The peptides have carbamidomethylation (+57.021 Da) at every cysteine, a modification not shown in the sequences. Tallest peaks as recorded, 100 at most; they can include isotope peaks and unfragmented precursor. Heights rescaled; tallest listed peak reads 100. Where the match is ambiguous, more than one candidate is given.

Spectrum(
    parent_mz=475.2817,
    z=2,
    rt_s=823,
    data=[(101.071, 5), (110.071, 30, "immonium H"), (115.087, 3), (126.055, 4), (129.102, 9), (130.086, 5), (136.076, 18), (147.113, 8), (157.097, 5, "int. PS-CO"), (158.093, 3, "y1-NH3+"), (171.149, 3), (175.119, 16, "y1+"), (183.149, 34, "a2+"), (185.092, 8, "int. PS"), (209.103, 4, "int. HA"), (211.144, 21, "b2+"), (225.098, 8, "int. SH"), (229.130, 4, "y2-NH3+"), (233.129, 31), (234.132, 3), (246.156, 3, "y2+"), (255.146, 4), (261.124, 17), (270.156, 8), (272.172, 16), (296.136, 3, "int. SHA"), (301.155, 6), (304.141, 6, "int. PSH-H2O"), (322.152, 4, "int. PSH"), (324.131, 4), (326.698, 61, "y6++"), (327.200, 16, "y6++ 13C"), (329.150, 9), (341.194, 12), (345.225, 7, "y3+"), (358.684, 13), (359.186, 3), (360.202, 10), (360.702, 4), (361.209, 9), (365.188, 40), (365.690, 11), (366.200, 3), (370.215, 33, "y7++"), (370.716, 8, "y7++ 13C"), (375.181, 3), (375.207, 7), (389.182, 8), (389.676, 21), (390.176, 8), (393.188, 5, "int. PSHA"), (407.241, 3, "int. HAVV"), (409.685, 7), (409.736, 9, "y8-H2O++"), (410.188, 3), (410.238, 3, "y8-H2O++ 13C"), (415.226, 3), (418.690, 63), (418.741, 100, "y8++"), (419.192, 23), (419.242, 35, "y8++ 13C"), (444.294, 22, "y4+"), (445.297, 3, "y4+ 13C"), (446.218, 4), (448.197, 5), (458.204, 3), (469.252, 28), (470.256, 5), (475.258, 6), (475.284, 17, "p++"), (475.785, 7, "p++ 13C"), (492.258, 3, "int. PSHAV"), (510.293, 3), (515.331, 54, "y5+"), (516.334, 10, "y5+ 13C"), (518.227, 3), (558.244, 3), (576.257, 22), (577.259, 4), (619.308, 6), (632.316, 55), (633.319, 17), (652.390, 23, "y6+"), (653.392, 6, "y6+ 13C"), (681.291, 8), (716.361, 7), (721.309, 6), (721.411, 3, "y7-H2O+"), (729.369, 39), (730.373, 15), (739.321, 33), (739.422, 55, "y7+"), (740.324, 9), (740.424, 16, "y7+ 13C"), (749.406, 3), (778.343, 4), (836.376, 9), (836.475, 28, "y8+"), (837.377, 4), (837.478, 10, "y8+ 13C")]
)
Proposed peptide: IPSHAVVAR, confident
Chemical formula: C42H72N14O11; Monoisotopic mass: 948.5505 Da; Backbone bonds with an ion: 8 of 8; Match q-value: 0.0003; Protein: Serotransferrin (Tf, Q921I1); Protein positions: 265-273; Taxon: Mus musculus

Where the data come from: The sample was taken from Mus musculus. Experimental condition: material: blood plasma. For digestion, trypsin was used. The fragments were produced by HCD.